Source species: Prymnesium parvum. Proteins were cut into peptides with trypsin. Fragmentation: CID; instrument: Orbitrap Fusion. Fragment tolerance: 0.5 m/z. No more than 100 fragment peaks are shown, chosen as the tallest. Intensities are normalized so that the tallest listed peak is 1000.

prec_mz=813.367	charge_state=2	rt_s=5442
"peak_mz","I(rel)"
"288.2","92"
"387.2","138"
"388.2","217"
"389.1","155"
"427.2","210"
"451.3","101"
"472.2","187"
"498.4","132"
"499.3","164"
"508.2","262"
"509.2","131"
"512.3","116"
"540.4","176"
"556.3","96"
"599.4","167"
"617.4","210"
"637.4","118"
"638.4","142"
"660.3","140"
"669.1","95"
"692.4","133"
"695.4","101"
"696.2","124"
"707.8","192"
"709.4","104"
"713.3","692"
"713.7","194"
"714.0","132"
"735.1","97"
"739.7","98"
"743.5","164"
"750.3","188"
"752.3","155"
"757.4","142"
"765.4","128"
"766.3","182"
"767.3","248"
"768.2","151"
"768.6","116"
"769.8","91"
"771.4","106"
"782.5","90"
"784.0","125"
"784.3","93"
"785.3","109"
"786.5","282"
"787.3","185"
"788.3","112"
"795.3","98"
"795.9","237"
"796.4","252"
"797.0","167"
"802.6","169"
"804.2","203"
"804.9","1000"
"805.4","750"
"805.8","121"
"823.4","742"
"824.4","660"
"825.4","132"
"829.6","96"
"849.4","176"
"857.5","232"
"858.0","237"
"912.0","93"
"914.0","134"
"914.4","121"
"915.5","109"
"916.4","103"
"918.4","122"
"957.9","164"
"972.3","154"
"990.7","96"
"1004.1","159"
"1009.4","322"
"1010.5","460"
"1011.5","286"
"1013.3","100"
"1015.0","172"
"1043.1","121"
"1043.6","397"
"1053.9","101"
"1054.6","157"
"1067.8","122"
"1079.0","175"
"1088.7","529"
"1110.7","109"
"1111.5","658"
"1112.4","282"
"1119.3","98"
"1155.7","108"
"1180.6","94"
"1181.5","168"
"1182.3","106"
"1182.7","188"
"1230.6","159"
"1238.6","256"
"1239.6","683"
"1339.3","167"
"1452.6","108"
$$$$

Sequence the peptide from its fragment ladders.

The neutral mass calculated from the precursor m/z 813.367 and charge 2+ is 1624.719 Da.

y ions: C-terminus first, starting mass water plus a proton (19.018):
y2 288.2: +269.2 = a gap that could be L/I + R
y3 451.3: +163.1 = Y
y4 508.2: +56.9 = G
y5 637.4: +129.2 = E
y6 766.3: +128.9 = E
y7 823.4: +57.1 = G
y8 1009.4: +186.0 = W
y9 1110.7: +101.3 = T
y10 1181.5: +70.8 = A
y11 1238.6: +57.1 = G
Final y -> MH+: 387.1 = a gap, left open

The steps fix {387.1}GATWGEEGY{269.2}, where a mass stands for residues that they leave open.

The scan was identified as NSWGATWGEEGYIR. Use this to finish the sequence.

NSW accounts for the 387.1 gap (calc. 387.154).
IR accounts for the 269.2 gap (calc. 269.185).
Its calculated mass is 1624.727 Da, and the precursor gives 1624.719.

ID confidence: 99%
What each peak is: 288.2 y2, 388.2 b3, 427.2 b4-H2O, 451.3 y3, 499.3 b5-NH3, 508.2 y4, 637.4 y5, 713.3 y12^2+, 766.3 y6, 785.3 b7-H2O, 823.4 y7, 1009.4 y8, 1110.7 y9, 1181.5 y10, 1182.3 y10 M+1, 1238.6 y11